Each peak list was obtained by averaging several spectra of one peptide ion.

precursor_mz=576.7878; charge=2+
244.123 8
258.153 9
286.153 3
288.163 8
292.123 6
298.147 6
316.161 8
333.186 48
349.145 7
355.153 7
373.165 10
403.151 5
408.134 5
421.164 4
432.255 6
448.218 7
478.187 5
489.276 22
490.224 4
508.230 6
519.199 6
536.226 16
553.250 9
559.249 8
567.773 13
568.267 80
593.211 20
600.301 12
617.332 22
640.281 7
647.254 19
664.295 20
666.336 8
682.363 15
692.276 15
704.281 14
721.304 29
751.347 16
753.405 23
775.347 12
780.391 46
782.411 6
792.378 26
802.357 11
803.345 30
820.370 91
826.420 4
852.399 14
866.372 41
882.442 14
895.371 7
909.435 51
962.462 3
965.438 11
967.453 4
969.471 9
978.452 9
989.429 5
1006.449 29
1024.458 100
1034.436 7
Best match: KDEYQGVWK
Confidence in the match: confident
Molecular formula: C53H77N13O16 | Calculated monoisotopic mass: 1151.5611 Da | Backbone bonds with an ion: 8 of 8
Interpreted peaks:
1024.458 y8+
820.370 b7+
568.267 precursor-NH3++
909.435 y7+
333.186 y2+
780.391 y6+
803.345 b7-NH3+
721.304 b6+
1006.449 b8+
792.378 a7+
489.276 y4+
617.332 y5+
647.254 b5-NH3+
536.226 b4+
704.281 b6-NH3+
567.773 precursor-H2O++
600.301 y5-NH3+
802.357 b7-H2O+
373.165 b3+
978.452 a8+
258.153 int. VW-CO
316.161 y2-NH3+
244.123 b2+
349.145 int. YQG
355.153 b3-H2O+
448.218 int. YQGV
292.123 int. YQ
432.255 y3+
508.230 a4+
519.199 b4-NH3+
478.187 int. EYQG
403.151 int. EYQ-H2O
989.429 b8-NH3+
408.134 int. DEY
421.164 int. EYQ
286.153 int. VW

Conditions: Derived from Zea mays. Note that fragmentation was by CID.